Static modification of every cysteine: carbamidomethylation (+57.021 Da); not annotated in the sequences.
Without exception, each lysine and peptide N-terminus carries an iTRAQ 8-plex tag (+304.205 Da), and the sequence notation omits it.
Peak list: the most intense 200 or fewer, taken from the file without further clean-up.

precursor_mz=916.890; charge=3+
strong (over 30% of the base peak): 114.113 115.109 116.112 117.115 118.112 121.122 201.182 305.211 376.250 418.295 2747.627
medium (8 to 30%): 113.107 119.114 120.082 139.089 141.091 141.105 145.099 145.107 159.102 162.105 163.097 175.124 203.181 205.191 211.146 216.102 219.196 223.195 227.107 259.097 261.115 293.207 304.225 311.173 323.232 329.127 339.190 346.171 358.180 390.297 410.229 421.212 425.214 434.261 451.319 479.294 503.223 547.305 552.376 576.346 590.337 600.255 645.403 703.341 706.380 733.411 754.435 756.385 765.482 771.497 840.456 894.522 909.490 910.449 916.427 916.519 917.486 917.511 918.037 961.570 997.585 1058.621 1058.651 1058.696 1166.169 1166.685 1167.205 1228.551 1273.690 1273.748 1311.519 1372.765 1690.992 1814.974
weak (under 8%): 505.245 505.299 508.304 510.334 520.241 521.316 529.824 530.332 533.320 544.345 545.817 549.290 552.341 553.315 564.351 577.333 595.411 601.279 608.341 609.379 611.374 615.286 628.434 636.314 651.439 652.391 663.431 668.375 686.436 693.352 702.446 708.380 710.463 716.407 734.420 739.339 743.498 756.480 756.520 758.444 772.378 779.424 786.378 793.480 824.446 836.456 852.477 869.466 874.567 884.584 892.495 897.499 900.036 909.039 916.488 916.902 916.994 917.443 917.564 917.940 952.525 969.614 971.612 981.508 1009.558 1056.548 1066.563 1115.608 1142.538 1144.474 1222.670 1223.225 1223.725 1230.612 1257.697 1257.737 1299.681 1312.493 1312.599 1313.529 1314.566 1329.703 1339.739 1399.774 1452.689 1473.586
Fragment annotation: y1 (451.32) | y2 (552.38) | y3 (651.44) | y4 (765.48) | y7 (1058.65) | y7²⁺ (529.82) | y15²⁺ (1166.17) | b1 (418.30) | b3 (628.43) | b4 (756.48) | b9 (1690.99) | b10²⁺ (894.52) | y7-NH3²⁺ (521.32) | a1 (390.30) | cleaved tag (305.21) | tag reporter (113.11) | tag reporter (114.11) | tag reporter (115.11) | tag reporter (116.11) | tag reporter (117.12) | tag reporter (118.11) | tag reporter (119.11) | tag reporter (121.12)
Top candidate: IPLQKPEFEPPVNVTK, 65%; else other, 35%
Neutral mass: 2747.648 Da

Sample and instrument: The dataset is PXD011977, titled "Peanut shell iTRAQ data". The sample was obtained from Arachis hypogaea. Experimental condition: run type: fraction series; material: shell; extract: high-pH reversed-phase peptide fraction; itraq channels: mixed treatment conditions. The digestion used trypsin. For these measurements the instrument was TripleTOF 5600.